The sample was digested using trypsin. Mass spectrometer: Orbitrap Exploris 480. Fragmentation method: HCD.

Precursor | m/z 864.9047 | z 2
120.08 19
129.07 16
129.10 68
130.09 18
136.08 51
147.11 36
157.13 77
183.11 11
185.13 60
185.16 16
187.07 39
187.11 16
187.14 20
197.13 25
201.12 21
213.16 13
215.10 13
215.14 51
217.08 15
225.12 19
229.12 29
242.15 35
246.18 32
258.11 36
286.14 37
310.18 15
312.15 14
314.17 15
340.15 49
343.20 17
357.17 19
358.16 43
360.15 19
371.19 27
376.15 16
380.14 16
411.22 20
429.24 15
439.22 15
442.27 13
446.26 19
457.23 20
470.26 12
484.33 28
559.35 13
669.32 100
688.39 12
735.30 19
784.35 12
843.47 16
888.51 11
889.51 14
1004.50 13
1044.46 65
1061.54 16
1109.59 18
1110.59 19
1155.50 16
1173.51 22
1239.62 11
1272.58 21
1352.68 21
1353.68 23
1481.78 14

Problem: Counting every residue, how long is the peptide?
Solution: 14 residues.

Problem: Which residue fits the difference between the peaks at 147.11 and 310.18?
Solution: Between the peaks lies a gap of 163.07, matching tyrosine (Y), for which the residue mass is 163.06.

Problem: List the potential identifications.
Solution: EIDVVEPYDPFDYK
ID confidence: almost certain

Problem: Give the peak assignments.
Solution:
120.08: imm F
129.10: y1-H2O
130.09: y1-NH3
136.08: imm Y
147.11: y1
215.14: a2
225.12: b2-H2O
310.18: y2
314.17: DVV internal
340.15: b3-H2O
358.16: b3
360.15: DPF internal
376.15: PYD internal
429.24: a4
439.22: b4-H2O
457.23: b4
669.32: y5
735.30: PYDPFD internal
784.35: y6
1044.46: y8
1155.50: y9-H2O
1173.51: y9
1272.58: y10

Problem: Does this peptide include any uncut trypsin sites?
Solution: Missed sites: 0.